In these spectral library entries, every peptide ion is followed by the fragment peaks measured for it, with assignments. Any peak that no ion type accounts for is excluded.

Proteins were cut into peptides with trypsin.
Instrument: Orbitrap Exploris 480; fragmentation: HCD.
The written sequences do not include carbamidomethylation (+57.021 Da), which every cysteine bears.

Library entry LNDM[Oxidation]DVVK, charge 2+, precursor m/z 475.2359
129.102 -> I=100.0 y1-18
130.086 -> I=45.6 y1-17
147.113 -> I=84.1 y1
211.107 -> I=15.6 b2-17
228.134 -> I=20.1 b2
246.181 -> I=15.3 y2
607.312 -> I=13.7 y5
658.343 -> I=25.2 y6-64
722.335 -> I=53.9 y6
772.383 -> I=30.4 y7-64
819.355 -> I=29.7 y7-17
836.381 -> I=90.1 y7
Estimated probability: 99%

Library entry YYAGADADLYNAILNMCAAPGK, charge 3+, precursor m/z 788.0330
136.076 -> I=72.4 Y immonium
147.113 -> I=10.1 y1
201.123 -> I=16.4 int. DL-28
204.134 -> I=11.8 y2
228.134 -> I=6.3 int. LN
229.118 -> I=15.3 int. DL
235.108 -> I=7.9 int. YA
278.114 -> I=13.5 int. YN
299.138 -> I=38.6 a2
301.187 -> I=100.0 y3
327.134 -> I=23.3 b2
372.225 -> I=17.8 y4
443.263 -> I=6.7 y5
603.292 -> I=16.5 y6
734.334 -> I=16.7 y7
827.318 -> I=13.0 b8
848.375 -> I=40.7 y8
940.406 -> I=25.6 b9
944.429 -> I=6.4 y9-17
961.460 -> I=53.4 y9
1074.543 -> I=16.2 y10
1103.467 -> I=10.6 b10
1145.578 -> I=6.9 y11
1217.517 -> I=8.3 b11
1259.620 -> I=7.3 y12
1288.548 -> I=21.8 b12
Estimated probability: 99%

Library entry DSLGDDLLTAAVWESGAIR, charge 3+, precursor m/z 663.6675
102.055 -> I=4.5 E immonium
143.081 -> I=4.6 int. AA
159.091 -> I=48.3 W immonium
175.071 -> I=14.2 a2
175.119 -> I=15.1 y1
203.067 -> I=11.2 b2
298.140 -> I=16.8 b3-18
373.169 -> I=6.4 b4
416.261 -> I=20.4 y4
503.294 -> I=52.1 y5
632.335 -> I=54.6 y6
716.307 -> I=5.9 b7
818.413 -> I=100.0 y7
829.394 -> I=7.6 b8
912.440 -> I=6.9 b9-18
917.480 -> I=24.5 y8
988.527 -> I=13.9 y9
1001.479 -> I=7.3 b10
1054.503 -> I=7.9 b11-18
1059.561 -> I=8.8 y10
1072.507 -> I=9.0 b11
1160.604 -> I=15.4 y11
Estimated probability: 99%